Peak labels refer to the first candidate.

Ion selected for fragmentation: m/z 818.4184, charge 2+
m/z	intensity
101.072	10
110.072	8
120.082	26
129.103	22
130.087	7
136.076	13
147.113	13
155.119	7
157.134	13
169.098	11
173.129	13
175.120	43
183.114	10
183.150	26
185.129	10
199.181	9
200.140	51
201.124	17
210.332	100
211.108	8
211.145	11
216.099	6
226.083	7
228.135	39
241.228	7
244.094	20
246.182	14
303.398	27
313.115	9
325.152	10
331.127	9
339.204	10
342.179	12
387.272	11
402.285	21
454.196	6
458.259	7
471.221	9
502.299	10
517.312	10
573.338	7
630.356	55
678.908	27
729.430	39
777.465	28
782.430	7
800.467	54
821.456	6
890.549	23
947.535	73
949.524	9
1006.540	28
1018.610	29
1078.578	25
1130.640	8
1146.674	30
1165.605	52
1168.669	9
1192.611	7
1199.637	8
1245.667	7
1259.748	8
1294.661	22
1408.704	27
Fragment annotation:
y1: 175.120
y3: 387.272
y4: 502.299
y5: 573.338
y6: 630.356
y7: 729.430
y8: 800.467
y9: 947.535
y10: 1078.578
y11: 1165.605
y12: 1294.661
y13: 1408.704
b2: 228.135
b3: 342.179
b4: 471.221
b2-NH3: 211.108
b3-NH3: 325.152
b4-NH3: 454.196
a2: 200.140
internal NE-CO: 216.099
internal NE-H2O: 226.083
internal NE: 244.094
internal NES-H2O: 313.115
internal NES: 331.127
imm(F): 120.082
Peptide: NLNESMFAVGADIVR (99%)
Chemical formula: C70H114N20O23S; Precursor error: +8.3 ppm; Matched intensity: 50%; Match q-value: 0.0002; Precursor neutral mass: 1634.822 Da

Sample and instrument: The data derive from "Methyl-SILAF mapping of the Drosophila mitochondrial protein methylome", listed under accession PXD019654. This sample is of Drosophila melanogaster origin. The protease used was trypsin. Fragmentation mode: HCD.